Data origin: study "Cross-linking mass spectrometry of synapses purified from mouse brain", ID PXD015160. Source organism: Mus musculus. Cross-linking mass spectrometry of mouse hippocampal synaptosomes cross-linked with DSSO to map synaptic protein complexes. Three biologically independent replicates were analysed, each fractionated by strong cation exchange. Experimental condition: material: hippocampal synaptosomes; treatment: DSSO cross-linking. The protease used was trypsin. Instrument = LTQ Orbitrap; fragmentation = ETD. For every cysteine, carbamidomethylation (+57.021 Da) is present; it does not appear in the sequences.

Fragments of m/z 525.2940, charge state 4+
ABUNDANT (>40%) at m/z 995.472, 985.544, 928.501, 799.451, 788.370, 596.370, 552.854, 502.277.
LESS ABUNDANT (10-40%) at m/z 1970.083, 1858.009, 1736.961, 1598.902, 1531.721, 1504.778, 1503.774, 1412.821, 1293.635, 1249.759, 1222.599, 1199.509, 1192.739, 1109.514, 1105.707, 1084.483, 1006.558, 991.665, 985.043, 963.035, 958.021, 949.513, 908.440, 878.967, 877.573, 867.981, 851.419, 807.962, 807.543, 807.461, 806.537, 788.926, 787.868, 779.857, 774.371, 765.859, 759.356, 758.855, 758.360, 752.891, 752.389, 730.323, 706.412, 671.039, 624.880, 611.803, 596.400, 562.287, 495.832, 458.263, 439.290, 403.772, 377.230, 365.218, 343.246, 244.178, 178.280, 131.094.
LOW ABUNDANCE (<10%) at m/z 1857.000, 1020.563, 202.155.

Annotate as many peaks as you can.
z1 131.094
c2 202.155
z2 244.178
z3 343.246
c3 365.218
z7++ 403.772
z8++ 439.290
z9++ 495.832
c4 502.277
z10++ 552.854
z11++ 596.370
z5 596.400
c10++ 611.803
z12++ 624.880
z17+++ 671.039
z13++ 706.412
c13++ 752.389
c13++ isotope 752.891
z14++ 799.451
z7 806.537
z7+H 807.543
c6 851.419
z15++ 867.981
z8 877.573
c15++ 878.967
c7 908.440
c16++ 928.501
z16++ 949.513
c17++ 985.043
c17++ isotope 985.544
z9+H 991.665
c8 995.472
z10+H 1105.707
c9 1109.514
z11+H 1192.739
c10 1222.599
z12+H 1249.759
c11 1293.635
z13+H 1412.821
c13 1503.774
c13 isotope 1504.778
z14+H 1598.902

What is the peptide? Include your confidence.
ALYHWYGSNLALPRPVIK (prob. 99%)